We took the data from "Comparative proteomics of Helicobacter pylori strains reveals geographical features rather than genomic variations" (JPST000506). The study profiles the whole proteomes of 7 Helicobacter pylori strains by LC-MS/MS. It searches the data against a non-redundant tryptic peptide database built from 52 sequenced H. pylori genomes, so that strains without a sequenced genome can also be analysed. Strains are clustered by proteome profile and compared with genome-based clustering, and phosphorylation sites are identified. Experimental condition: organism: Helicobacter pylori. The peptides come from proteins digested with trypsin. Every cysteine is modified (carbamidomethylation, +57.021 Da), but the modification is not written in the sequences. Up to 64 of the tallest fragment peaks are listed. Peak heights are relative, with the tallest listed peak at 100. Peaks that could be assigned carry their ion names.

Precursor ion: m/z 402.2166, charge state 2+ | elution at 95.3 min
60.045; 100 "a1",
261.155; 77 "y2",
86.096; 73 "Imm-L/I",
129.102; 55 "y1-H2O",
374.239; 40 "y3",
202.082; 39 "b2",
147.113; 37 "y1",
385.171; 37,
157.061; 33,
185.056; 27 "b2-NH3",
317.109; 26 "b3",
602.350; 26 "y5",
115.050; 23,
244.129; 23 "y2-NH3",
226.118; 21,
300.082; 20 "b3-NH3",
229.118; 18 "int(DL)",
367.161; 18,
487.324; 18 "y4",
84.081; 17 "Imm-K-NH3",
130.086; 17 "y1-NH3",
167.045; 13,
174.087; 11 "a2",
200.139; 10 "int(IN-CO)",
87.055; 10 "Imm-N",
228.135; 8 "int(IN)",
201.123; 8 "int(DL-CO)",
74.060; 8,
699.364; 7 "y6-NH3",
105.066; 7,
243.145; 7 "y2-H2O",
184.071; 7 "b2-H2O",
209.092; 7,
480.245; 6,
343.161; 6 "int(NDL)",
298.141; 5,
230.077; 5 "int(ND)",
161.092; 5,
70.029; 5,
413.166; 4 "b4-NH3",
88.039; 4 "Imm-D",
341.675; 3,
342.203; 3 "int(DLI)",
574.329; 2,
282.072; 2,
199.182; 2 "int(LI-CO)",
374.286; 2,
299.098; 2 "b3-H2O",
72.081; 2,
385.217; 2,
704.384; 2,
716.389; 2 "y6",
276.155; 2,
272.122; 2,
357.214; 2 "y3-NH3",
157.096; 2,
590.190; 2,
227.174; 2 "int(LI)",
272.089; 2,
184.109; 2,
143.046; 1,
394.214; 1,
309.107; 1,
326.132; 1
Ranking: {"SNDLINK": "high"}
Formula: C33H58N10O13
Calculated mass: 802.4185 Da
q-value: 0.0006
Observed mass: 802.419 Da
Residues whose order the peaks leave open: none